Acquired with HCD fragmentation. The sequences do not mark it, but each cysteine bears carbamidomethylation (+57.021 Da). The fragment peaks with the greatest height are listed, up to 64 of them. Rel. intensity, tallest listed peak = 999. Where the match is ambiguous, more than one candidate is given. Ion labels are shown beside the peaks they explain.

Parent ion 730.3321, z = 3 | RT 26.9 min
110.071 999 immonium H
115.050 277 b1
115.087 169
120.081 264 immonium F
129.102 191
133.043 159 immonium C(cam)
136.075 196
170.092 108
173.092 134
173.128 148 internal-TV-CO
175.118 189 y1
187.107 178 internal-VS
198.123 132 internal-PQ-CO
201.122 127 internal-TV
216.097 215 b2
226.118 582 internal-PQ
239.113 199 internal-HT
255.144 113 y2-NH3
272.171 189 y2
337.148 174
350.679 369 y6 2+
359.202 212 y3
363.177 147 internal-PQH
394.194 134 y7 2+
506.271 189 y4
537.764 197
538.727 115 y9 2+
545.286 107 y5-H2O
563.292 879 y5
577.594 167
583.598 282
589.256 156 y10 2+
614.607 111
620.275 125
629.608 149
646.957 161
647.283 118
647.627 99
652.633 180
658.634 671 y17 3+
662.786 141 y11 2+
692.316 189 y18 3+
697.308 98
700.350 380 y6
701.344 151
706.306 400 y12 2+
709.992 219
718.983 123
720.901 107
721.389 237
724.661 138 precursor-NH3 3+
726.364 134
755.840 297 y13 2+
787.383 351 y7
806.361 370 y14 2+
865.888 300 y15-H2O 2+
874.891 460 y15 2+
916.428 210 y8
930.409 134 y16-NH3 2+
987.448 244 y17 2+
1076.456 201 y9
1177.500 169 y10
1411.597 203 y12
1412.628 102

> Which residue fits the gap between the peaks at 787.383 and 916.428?
A residue mass of 129.043, that of glutamate (E), matches the observed gap of 129.045.

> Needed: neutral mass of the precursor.
2187.974 Da, from (m/z − 1.00728) × 3.

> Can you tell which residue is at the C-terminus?
Arginine, symbol R.

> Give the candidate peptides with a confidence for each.
(+43.01)-ATPQHTVSFTCESHGFSPR, high